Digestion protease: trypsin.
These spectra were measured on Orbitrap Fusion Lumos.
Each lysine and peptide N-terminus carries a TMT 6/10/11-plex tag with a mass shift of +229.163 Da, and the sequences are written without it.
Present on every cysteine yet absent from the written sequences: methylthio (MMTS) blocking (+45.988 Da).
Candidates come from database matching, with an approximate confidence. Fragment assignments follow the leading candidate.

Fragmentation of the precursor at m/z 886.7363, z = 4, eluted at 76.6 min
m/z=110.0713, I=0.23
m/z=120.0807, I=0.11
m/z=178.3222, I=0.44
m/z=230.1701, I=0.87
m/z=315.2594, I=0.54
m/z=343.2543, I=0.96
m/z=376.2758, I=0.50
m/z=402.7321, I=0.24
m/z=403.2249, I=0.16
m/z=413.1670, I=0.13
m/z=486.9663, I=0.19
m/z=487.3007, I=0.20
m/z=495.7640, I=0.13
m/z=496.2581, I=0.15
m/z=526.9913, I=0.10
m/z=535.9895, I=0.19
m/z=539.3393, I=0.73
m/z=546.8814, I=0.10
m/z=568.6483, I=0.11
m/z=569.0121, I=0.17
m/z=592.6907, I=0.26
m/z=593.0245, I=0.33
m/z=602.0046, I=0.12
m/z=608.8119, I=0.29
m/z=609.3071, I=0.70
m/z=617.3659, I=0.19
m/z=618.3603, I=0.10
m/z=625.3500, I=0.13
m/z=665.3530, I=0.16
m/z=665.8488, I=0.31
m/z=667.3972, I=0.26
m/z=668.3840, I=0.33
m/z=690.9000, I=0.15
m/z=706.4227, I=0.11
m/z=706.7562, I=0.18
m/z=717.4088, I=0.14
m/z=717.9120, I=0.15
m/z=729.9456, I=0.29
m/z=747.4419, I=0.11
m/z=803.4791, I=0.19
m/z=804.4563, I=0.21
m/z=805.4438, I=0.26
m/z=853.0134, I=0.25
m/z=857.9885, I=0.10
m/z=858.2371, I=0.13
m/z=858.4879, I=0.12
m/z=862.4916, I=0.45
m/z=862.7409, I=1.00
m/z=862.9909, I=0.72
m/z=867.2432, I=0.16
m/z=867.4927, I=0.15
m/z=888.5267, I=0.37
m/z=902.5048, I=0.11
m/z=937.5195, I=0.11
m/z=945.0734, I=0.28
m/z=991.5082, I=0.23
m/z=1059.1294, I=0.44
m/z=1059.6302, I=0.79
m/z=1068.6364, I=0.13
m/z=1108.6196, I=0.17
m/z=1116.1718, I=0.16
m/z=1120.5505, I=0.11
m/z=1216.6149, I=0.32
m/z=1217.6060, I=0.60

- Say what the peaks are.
  110.0713 (H immonium); 120.0807 (F immonium); 230.1701 (whole tag); 315.2594 (a1); 343.2543 (b1); 376.2758 (y1); 402.7321 (y4^2); 413.1670 (int(PEGE)); 495.7640 (y6^2); 539.3393 (y2); 546.8814 (b6-98^2); 568.6483 (b10^3); 608.8119 (y8^2); 625.3500 (b12^3); 665.3530 (y9^2); 667.3972 (y3); 729.9456 (b9-98^2); 803.4791 (b10-98^2); 804.4563 (y4); 853.0134 (b11-98^2); 888.5267 (b12-98^2); 937.5195 (b12^2); 945.0734 (b13-98^2); 1059.1294 (b15-98^2); 1059.6302 (b15-98^2+i); 1216.6149 (y8)

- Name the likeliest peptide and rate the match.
  IPLIKS[+79.9663]HNDFVAILDLPEGEHQYK
Reliability: 0.99
Lower-ranked matches: n/a

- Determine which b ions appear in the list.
  b1, b10 and b12.

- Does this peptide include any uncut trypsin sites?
  1 altogether: after K5.

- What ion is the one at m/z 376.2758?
  Peak m/z 376.2758 -> y1: the last residue (K), charge 1+.

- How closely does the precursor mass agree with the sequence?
  Calc. m/z 886.7359, error +0.4 ppm.